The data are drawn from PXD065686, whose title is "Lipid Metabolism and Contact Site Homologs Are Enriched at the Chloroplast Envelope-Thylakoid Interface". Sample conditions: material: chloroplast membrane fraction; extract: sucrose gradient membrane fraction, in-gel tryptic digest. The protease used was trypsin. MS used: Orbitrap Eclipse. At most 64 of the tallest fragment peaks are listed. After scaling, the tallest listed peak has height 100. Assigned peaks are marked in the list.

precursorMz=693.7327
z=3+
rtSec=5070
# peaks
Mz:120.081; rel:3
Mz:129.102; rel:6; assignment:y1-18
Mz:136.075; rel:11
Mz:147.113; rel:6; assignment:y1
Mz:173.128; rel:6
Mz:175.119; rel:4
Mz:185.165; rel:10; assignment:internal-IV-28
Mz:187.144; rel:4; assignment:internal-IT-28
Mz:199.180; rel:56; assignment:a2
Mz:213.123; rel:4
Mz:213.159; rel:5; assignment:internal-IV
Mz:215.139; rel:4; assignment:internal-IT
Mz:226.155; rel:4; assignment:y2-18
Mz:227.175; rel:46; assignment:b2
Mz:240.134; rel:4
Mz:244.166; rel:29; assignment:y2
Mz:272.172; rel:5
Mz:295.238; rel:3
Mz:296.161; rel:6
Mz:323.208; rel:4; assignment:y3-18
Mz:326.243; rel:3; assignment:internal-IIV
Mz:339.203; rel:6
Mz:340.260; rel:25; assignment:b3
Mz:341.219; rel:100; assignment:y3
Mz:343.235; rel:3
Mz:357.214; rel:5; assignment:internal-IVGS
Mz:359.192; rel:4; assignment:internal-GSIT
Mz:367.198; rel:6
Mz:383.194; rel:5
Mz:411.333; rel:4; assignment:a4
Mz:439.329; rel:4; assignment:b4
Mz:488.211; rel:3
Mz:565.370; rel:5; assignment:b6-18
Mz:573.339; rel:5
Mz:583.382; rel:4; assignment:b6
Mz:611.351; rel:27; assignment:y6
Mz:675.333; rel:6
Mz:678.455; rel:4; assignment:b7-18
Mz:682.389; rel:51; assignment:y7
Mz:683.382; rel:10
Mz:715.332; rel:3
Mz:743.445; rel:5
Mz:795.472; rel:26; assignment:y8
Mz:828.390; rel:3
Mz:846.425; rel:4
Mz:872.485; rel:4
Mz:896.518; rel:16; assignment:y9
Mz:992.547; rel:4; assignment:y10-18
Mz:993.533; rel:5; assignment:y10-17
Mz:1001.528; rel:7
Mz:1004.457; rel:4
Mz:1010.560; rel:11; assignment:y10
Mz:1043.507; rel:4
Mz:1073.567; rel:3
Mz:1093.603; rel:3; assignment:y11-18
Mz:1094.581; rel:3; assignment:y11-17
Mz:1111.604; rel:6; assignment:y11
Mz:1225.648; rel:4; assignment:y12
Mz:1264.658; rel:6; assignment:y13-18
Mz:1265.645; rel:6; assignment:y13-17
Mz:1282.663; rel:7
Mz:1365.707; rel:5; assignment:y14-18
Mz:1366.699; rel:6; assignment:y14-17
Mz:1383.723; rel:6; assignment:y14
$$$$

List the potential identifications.
LIIVGSITGNTNTLAGNVPPK
Confidence: 99%
Next best: none